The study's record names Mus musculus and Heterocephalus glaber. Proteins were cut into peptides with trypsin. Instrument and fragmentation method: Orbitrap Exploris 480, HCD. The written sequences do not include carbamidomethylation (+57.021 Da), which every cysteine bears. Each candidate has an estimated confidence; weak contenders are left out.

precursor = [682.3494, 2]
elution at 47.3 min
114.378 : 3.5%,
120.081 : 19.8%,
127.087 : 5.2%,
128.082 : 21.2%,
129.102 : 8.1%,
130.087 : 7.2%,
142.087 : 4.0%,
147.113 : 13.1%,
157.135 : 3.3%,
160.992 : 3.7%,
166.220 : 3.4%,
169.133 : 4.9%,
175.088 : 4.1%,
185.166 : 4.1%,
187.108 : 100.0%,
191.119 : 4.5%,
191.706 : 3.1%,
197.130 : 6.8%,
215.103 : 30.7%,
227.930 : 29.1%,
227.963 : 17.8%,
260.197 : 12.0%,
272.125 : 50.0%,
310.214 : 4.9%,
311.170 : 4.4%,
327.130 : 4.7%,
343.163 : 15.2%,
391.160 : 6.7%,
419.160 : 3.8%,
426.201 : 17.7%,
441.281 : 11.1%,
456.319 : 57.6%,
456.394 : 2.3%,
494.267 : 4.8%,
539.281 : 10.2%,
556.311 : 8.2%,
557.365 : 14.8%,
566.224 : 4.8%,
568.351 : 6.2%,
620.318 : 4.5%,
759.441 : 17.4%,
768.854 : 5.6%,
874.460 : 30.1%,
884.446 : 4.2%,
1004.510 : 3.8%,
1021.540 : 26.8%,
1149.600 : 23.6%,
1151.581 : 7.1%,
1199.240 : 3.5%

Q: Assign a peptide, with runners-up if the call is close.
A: DVGAFDW[Oxidation]TPVLK
P(correct): 0.90

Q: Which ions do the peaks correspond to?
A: y1 = 147.113; y2 = 260.197; y4 = 456.319; y5 = 557.365; y6 = 759.441; y7 = 874.460; y8 = 1021.540; y10 = 1149.600; b2 = 215.103; b3 = 272.125; b4 = 343.163; y1-H2O = 129.102; y1-NH3 = 130.087; y8-NH3 = 1004.510; a2 = 187.108; internal PV-CO = 169.133; internal PV = 197.130; internal PVL = 310.214; internal GAFD = 391.160; internal DW[Oxidation]T = 419.160; internal FDW[Oxidation]T = 566.224; F immonium = 120.081